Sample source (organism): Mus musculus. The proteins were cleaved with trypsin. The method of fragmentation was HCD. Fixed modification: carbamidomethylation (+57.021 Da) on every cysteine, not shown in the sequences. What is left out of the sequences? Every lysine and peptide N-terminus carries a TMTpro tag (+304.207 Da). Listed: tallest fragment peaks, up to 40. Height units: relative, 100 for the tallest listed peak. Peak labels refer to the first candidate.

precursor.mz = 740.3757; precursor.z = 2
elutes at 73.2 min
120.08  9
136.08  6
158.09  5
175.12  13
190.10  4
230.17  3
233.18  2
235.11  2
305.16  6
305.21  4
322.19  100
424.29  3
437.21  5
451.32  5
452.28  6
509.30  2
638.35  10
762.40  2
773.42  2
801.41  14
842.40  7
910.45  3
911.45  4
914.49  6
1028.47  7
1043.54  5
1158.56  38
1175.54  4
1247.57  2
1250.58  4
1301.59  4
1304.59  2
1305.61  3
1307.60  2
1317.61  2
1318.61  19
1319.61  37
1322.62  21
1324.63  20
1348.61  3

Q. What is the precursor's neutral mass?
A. Computed: 1478.737 Da. Method: (m/z − 1.00728) × 2.

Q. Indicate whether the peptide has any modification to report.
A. No reportable modification.

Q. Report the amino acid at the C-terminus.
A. Arginine [R].

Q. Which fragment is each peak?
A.
immonium F	120.08
immonium Y	136.08
y1-NH3	158.09
y1	175.12
y2-NH3	305.16
whole tag	305.21
y2	322.19
a1	424.29
y3	437.21
b1	452.28
b2	509.30
b3	638.35
a4	773.42
b4	801.41
y6	842.40
b5	914.49
y8	1028.47
b6	1043.54
b7	1158.56

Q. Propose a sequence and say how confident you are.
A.
#1 FGEYIEDFR, 99%